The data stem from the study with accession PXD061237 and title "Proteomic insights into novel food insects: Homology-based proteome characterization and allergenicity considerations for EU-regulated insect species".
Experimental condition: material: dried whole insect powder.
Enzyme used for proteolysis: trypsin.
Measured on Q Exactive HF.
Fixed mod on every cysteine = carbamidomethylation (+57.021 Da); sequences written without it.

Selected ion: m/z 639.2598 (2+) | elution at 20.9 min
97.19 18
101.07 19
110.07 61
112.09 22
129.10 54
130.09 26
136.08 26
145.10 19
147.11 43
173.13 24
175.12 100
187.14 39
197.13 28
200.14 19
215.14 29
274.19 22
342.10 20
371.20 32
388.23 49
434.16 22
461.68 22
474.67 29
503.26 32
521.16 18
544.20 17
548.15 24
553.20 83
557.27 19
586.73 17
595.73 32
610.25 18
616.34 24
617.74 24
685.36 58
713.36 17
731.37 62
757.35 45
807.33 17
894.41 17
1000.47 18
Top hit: NLEHDLDNVR with an iron(III) ion in place of three protons (+52.911 Da); the site is not settled - fairly confident
Annotation: imm(H) at 110.07; imm(R-NH3) at 112.09; y(1) at 175.12; a(2) at 200.14; y(2) at 274.19; y(3)-NH3 at 371.20; y(3) at 388.23; y(4) at 503.26; y(5) at 616.34; y(6)-H2O at 713.36; y(6) at 731.37